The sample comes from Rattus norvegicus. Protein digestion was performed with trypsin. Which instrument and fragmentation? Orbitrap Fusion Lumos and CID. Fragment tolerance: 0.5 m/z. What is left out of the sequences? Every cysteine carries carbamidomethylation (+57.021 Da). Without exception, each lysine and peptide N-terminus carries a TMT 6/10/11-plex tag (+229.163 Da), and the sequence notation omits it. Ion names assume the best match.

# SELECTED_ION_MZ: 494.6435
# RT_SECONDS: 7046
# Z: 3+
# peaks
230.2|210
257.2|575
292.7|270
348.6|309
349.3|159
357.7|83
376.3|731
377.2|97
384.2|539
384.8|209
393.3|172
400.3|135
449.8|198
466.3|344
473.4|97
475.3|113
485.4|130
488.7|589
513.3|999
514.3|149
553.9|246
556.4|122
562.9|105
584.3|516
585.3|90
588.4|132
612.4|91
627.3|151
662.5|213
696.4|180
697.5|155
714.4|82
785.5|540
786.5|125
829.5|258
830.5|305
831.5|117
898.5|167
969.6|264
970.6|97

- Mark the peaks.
  y1 (376.3), y2 (513.3), y3 (584.3), y3^2 (292.7), y4 (697.5), y5^2 (384.8), b2 (400.3), b4 (556.4), b5 (627.3), b6 (714.4), b6^2 (357.7), b7 (785.5), b7^2 (393.3), b8 (898.5), b8^2 (449.8), b9 (969.6), b9^2 (485.4), b10^2 (553.9), b6-H2O (696.4), b6-H2O^2 (348.6), y2^2 or y5^3 (257.2), precursor-H2O^3 (488.7), y1 13C (377.2), y2 13C (514.3), y3 13C (585.3), b7 13C (786.5), b9 13C (970.6)

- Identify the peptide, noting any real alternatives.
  {"VAGVASALAHK": "99%"}

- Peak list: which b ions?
  b2, b4, b5, b6, b7, b8, b9 and b10.

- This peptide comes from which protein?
  Hemoglobin subunit beta-2 (P11517), residues 135 to 145; it is shared, with other genes numbering 4.